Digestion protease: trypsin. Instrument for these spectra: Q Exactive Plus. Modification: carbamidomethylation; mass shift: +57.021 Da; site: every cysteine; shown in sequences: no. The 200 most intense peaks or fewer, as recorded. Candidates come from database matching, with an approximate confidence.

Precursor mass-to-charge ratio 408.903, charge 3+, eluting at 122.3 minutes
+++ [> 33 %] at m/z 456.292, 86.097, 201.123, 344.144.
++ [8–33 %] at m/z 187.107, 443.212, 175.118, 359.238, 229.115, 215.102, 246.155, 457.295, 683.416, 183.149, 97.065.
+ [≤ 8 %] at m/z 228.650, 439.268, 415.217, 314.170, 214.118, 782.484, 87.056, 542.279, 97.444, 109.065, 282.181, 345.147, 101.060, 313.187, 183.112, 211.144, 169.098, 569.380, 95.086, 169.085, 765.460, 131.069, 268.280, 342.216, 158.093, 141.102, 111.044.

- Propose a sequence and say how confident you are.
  {"DLDVVNIPLAR": 0.99}

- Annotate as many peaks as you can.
  immonium L/I (86.097), immonium N (87.056), y1-NH3 (158.093), y1 (175.118), internal-IP-CO (183.149), internal-DV-CO (187.107), a2 (201.123), internal-IP (211.144), internal-VN (214.118), internal-DV (215.102), y4 2+ (228.650), b2 (229.115), y2 (246.155), internal-PLA (282.181), internal-VVN (313.187), internal-DVV (314.170), y6 2+ (342.216), b3 (344.144), b3 iso1 (345.147), y3 (359.238), a4 (415.217), y4-NH3 (439.268), b4 (443.212), y4 (456.292), y4 iso1 (457.295), b5 (542.279), y5 (569.380), y6 (683.416), y7-NH3 (765.460), y7 (782.484)